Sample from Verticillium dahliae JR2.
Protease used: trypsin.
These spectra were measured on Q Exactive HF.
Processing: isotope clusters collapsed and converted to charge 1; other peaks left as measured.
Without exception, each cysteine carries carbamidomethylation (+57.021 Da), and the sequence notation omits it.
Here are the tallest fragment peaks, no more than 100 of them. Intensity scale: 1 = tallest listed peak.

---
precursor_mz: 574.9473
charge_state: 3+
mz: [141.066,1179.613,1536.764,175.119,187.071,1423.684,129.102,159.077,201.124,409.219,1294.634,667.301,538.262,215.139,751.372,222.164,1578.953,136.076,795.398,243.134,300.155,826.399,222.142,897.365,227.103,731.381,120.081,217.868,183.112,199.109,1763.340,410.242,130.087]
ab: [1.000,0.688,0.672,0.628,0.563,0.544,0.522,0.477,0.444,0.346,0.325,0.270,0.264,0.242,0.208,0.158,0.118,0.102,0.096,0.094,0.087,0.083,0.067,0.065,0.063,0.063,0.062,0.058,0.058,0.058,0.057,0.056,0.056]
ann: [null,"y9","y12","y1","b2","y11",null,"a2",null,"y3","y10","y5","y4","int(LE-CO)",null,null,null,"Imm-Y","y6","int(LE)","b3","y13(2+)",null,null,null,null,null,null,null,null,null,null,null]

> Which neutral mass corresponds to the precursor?
Using (m/z − 1.00728) × 3, the mass is 1721.820 Da.

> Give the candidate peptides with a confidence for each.
ADLEDERVKEEYAR - secure, 99%

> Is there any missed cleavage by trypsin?
Count: 2. Location: after R7 and K9.

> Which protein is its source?
Dienelactone hydrolase domain-containing protein (BJF96_g7893, A0AA44WGP3), residues 228 to 241 (other genes whose proteins hold it: 1).

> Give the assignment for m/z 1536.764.
Ion: y12. m/z: 1536.764. Corresponds to the last 12 residues (LEDERVKEEYAR), charge 1+.